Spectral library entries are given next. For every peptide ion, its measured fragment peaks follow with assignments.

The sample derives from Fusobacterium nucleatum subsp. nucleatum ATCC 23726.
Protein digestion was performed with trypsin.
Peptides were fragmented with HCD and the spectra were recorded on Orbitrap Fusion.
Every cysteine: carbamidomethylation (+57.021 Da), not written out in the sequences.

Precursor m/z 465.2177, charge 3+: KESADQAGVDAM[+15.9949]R
129.066 <76>
129.102 <693>
130.086 <68>
133.043 <38>
136.076 <68>
147.113 <226>
157.098 <70>
158.093 <83> "y1-NH3"
159.076 <68>
173.454 <206>
175.119 <480> "y1"
187.072 <45>
195.113 <34>
199.070 <51>
199.108 <33>
204.132 <54>
215.103 <35>
221.093 <129>
223.156 <54>
226.079 <33>
230.156 <36>
234.145 <86>
240.134 <108> "b2-H2O"
241.129 <68>
244.090 <45>
246.182 <102>
249.127 <73>
251.152 <51>
258.149 <123> "b2"
262.086 <63>
266.124 <46> "b5++"
270.108 <53>
272.130 <55>
287.141 <36>
290.081 <69>
303.201 <95>
304.156 <42>
305.132 <38> "y2-NH3"
312.164 <35>
315.135 <32>
322.155 <67> "y2"
329.194 <450> "y3-CH4SO"
330.154 <71> "b6++"
343.160 <65> "internal AGVD"
345.176 <76> "b3"
346.228 <34>
351.165 <39>
361.031 <49>
365.672 <46> "b7++"
373.186 <39>
385.140 <39>
393.193 <311> "y3"
398.208 <49> "b4-H2O"
402.164 <42> "internal SADQ"
403.173 <35>
416.216 <151> "b4"
417.203 <92>
426.212 <48>
427.195 <53>
429.160 <46>
433.704 <68>
444.222 <999> "y4-CH4SO"
446.214 <51>
447.173 <145>
448.182 <49>
485.236 <33>
490.204 <36> "y4-H2O"
491.201 <37> "y4-NH3"
508.221 <862> "y4"
510.219 <64>
513.232 <111> "b5-H2O"
514.225 <59>
523.243 <47>
524.261 <33>
531.244 <523> "b5"
533.240 <60>
543.290 <213> "y5-CH4SO"
548.271 <538>
557.257 <43>
573.287 <80>
582.297 <37>
584.280 <54>
600.313 <823> "y6-CH4SO"
602.301 <66>
607.288 <163> "y5"
624.273 <50> "y12-H2O++"
638.273 <106>
641.287 <122> "b6-H2O"
642.274 <176> "b6-NH3"
643.288 <57>
655.374 <83>
659.301 <432> "b6"
664.310 <450> "y6"
671.350 <262> "y7-CH4SO"
713.336 <42>
730.347 <44> "b7"
735.353 <99> "y7"
769.353 <47> "b8-H2O"
770.334 <112> "b8-NH3"
787.362 <178> "b8"
Estimated confidence: 0.99